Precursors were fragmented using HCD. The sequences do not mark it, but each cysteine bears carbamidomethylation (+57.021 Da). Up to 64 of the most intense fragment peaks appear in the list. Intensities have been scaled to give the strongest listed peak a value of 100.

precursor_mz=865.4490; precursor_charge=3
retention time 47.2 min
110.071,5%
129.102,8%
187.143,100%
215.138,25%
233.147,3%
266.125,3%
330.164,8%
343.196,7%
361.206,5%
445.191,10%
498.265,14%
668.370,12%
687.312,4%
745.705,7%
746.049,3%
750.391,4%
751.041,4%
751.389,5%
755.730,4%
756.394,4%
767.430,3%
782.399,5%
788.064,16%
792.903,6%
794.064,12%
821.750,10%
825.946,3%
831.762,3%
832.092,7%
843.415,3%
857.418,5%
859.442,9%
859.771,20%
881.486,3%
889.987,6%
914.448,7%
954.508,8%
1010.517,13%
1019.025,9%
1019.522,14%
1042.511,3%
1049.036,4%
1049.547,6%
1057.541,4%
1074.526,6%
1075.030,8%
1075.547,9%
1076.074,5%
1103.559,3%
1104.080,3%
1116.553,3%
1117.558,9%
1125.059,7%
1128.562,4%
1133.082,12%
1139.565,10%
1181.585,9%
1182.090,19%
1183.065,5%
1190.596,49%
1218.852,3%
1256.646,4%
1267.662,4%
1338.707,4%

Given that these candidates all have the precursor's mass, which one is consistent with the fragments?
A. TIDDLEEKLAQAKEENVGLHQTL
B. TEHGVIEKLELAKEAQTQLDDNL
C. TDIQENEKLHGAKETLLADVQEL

Answer: A

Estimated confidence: 99%
Marked peaks: H immonium at 110.07, a2 at 187.14, b2 at 215.14, y2 at 233.15, internal-HQ at 266.13, b3 at 330.16, y3-H2O at 343.20, y3 at 361.21, b4 at 445.19, y4 at 498.27, y6 at 668.37, b6 at 687.31, y20+++ at 755.73, y7 at 767.43, b14++ at 792.90, y21+++ at 794.06, y15++ at 825.95, y22+++ at 831.76, y22+++ isotope at 832.09, b15++ at 857.42, p-H2O+++ at 859.44, p-NH3+++ at 859.77, y8 at 881.49, y16++ at 889.99, b16++ at 914.45, y17++ at 954.51, y9 at 1010.52, y18++ at 1019.03, y18++ isotope at 1019.52, b19++ at 1049.04, b9 at 1057.54, b20++ at 1117.56, b10 at 1128.56, y20++ at 1133.08, y10 at 1139.57, b21++ at 1181.59, y21-NH3++ at 1182.09, y21++ at 1190.60, b11 at 1256.65, y11 at 1267.66, y12 at 1338.71